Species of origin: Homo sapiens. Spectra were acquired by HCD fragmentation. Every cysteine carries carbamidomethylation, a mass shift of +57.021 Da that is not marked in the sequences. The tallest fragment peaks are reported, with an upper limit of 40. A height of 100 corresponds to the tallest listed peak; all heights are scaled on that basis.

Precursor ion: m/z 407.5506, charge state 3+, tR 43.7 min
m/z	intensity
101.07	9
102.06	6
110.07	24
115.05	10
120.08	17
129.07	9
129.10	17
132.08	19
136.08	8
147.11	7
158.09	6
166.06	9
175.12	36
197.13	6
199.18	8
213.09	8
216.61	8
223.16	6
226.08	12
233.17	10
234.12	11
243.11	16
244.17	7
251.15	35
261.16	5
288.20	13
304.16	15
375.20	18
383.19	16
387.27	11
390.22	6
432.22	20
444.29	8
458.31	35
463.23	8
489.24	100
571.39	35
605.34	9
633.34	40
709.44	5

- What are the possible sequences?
  LHPDLGVGGAER (99%)

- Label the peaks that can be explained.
  internal-GA-CO = 101.07; immonium E = 102.06; immonium H = 110.07; internal-GG = 115.05; internal-GA = 129.07; y1-NH3 = 158.09; y1 = 175.12; internal-PD = 213.09; y4 2+ = 216.61; a2 = 223.16; b2 = 251.15; y2 = 304.16; y3 = 375.20; internal-PDLG = 383.19; y4 = 432.22; b4 = 463.23; y5 = 489.24; a6 = 605.34; b6 = 633.34

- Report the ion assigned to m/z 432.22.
  m/z 432.22 = y4; the last 4 residues (GAER), charge 1+.

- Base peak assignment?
  m/z 489.24 is labelled y5, which refers to the last 5 residues (GGAER), charge 1+.

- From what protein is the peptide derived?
  Alpha-1,3/1,6-mannosyltransferase ALG2 (ALG2, Q9H553), residues 20 to 31.

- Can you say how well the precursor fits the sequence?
  The error is -0.8 ppm, given a calculated m/z of 407.5509.